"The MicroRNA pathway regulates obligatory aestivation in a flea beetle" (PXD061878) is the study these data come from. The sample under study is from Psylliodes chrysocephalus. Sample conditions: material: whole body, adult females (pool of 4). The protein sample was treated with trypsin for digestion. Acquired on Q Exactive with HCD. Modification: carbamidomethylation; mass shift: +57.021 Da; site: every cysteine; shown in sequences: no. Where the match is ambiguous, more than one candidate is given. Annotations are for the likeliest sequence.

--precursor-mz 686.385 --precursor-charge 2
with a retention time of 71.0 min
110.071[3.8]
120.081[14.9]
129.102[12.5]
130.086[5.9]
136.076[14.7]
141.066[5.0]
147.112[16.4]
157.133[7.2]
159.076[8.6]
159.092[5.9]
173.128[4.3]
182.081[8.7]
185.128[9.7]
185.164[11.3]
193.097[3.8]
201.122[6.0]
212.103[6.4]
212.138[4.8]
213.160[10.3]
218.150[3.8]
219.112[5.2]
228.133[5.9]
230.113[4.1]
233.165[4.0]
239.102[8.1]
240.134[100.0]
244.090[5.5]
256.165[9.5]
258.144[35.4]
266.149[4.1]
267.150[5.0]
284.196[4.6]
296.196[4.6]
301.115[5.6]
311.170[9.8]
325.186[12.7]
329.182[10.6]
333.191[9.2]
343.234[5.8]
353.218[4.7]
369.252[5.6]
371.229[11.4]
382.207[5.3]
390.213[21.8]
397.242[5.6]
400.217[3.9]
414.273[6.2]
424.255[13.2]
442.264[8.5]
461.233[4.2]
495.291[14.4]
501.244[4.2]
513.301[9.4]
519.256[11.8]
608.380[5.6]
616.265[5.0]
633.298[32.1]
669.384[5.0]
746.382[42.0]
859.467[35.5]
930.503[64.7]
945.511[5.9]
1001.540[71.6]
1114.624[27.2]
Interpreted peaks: 147.112 (y1 +K) | 333.191 (y2 +W) | 390.213 (y3 +G) | 519.256 (y4 +E) | 633.298 (y5 +N) | 746.382 (y6 +L) | 859.467 (y7 +L) | 930.503 (y8 +A) | 1001.540 (y9 +A) | 1114.624 (y10 +L) | 159.076 (b2 +GT) | 258.144 (b3 +V) | 371.229 (b4 +L) | 442.264 (b5 +A) | 513.301 (b6 +A) | 129.102 (y1-H2O) | 130.086 (y1-NH3) | 501.244 (y4-H2O) | 141.066 (b2-H2O) | 240.134 (b3-H2O) | 353.218 (b4-H2O) | 424.255 (b5-H2O) | 495.291 (b6-H2O) | 608.380 (b7-H2O) | 343.234 (a4) | 414.273 (a5) | 157.133 (int LA-CO) | 173.128 (int TV-CO) | 185.128 (int LA) | 185.164 (int VL-CO) | 201.122 (int TV) | 213.160 (int VL) | 228.133 (int LN) | 244.090 (int NE) | 256.165 (int LAA) | 284.196 (int VLA) | 301.115 (int NEG) | 159.092 (immonium W)
Plausible peptides:
  GTVLAALLNEGWK [99%]
Elemental formula: C63H102N16O18
Theoretical neutral mass: 1370.7558 Da
Matched intensity: 80%
Source protein: 4a-hydroxytetrahydrobiopterin dehydratase (PSYICH_LOCUS11305, A0A9P0D1Y1)
Position in protein: 70-82
Organism: Psylliodes chrysocephalus
Stretches of unproven order: G1-T2